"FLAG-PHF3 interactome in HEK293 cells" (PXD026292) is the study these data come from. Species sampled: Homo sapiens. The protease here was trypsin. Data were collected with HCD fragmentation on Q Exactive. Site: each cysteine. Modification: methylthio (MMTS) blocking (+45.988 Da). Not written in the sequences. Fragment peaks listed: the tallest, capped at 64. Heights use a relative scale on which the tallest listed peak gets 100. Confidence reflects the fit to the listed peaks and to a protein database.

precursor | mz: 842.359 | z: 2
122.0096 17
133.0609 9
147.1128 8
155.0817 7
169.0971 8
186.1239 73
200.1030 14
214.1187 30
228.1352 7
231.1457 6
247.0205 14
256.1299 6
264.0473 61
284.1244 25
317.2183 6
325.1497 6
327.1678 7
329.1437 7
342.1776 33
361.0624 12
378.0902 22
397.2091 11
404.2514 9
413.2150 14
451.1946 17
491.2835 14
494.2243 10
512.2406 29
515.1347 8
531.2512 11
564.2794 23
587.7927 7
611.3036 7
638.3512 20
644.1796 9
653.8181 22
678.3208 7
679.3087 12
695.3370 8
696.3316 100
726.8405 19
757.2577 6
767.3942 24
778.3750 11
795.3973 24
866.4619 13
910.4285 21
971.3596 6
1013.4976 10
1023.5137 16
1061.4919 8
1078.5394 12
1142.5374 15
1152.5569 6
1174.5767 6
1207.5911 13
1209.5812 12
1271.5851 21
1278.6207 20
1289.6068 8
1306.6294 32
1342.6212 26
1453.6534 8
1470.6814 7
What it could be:
1) CNNPGEIDVPSHELN - almost certain
Elemental formula: C68H106N20O26S2; Matched intensity: 50%; From protein: PHD finger protein 3 (PHF3, Q92576); Residues: 240-254; Species: Homo sapiens; Peptide ends: one end was not made by the enzyme
Assignments: 696.3316 (y6), 264.0473 (b2), 1306.6294 (y12), 284.1244 (int. PGE), 795.3973 (y7), 564.2794 (int. PSHEL), 653.8181 (y12 2+), 378.0902 (b3), 910.4285 (y8), 451.1946 (int. PSHE), 122.0096 (a1), 1023.5137 (y9), 247.0205 (b2-NH3), 361.0624 (b3-NH3), 1209.5812 (y11), 679.3087 (y6-NH3), 778.3750 (y7-NH3), 397.2091 (int. PGEI), 644.1796 (b6-NH3), 133.0609 (y1), 1289.6068 (y12-NH3), 515.1347 (b5-NH3), 155.0817 (int. PG), 228.1352 (y2-H2O), 611.3036 (int. PGEIDV), 678.3208 (y6-H2O), 971.3596 (b9-NH3), 1152.5569 (y10)